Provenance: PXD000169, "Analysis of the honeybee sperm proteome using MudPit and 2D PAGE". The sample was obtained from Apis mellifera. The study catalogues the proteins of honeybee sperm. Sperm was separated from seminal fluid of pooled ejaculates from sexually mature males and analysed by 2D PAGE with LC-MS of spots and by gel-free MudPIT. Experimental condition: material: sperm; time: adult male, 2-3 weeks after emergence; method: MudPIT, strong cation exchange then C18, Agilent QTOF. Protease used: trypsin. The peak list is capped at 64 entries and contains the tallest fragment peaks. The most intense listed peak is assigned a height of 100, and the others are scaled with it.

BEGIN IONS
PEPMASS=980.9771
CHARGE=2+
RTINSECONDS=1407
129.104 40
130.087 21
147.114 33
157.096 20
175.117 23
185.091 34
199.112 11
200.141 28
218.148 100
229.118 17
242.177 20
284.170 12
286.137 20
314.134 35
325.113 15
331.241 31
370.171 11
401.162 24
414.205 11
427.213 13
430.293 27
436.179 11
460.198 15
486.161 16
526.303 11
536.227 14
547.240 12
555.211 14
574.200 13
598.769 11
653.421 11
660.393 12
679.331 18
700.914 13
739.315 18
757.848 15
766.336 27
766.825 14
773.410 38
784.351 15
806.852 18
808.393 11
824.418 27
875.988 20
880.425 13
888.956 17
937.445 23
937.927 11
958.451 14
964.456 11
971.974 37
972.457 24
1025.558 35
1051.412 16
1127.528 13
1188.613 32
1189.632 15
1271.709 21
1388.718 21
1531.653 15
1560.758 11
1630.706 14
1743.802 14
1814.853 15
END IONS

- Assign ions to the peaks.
  147.114	y1
218.148	y2
331.241	y3
430.293	y4
660.393	y6
1025.558	y9
1188.613	y10
1388.718	y12
1560.758	y14
824.418	y15++
888.956	y16++
937.445	y17++
185.091	b2
314.134	b3
401.162	b4
1051.412	b10
1531.653	b14
766.336	b14++
1630.706	b15
1743.802	b16
1814.853	b17
129.104	y1-H2O
130.087	y1-NH3
200.141	y2-H2O
880.425	y16-NH3++
555.211	b6-H2O
806.852	b15-H2O++
157.096	a2
286.137	a3
971.974	p-H2O++
972.457	p-NH3++
229.118	internal EV
766.825	b14++ isotope
1189.632	y10 isotope

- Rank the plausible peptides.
  SPESGDSLYDHLTEVLAK
Chance of being right: 0.99
Other possibilities: none